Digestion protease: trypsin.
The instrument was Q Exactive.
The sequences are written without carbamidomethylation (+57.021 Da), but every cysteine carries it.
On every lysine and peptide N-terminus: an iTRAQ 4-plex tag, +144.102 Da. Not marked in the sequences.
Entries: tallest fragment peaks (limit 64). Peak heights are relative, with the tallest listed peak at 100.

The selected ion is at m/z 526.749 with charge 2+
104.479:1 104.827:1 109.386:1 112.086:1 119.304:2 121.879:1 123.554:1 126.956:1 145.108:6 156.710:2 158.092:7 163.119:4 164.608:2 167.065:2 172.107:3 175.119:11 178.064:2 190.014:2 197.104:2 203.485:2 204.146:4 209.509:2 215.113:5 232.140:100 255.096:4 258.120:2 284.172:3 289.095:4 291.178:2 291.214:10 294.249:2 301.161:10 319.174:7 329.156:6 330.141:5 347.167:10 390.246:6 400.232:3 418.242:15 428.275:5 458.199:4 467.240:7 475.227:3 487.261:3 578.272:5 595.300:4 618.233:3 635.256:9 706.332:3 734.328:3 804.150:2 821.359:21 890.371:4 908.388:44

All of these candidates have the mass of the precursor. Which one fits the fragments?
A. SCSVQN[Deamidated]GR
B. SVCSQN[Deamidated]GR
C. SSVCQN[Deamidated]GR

Candidate C, SSVCQN[Deamidated]GR. Tally of matched b and y ions: 7 for A, 7 for B and 11 for C.

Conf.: high, 99%
Matched peaks: 175.119 [y1 +R], 347.167 [y3 +N[Deamidated]G], 475.227 [y4 +Q], 635.256 [y5 +C], 734.328 [y6 +V], 232.140 [b1 +S], 319.174 [b2 +S], 418.242 [b3 +V], 578.272 [b4 +C], 706.332 [b5 +Q], 821.359 [b6 +N[Deamidated]], 158.092 [y1-17], 215.113 [y2-17], 329.156 [y3-18], 330.141 [y3-17], 458.199 [y4-17], 618.233 [y5-17], 301.161 [b2-18], 400.232 [b3-18], 204.146 [a1], 291.178 [a2], 390.246 [a3], 289.095 [internal CQ], 112.086 [R-17 immonium], 145.108 [whole tag]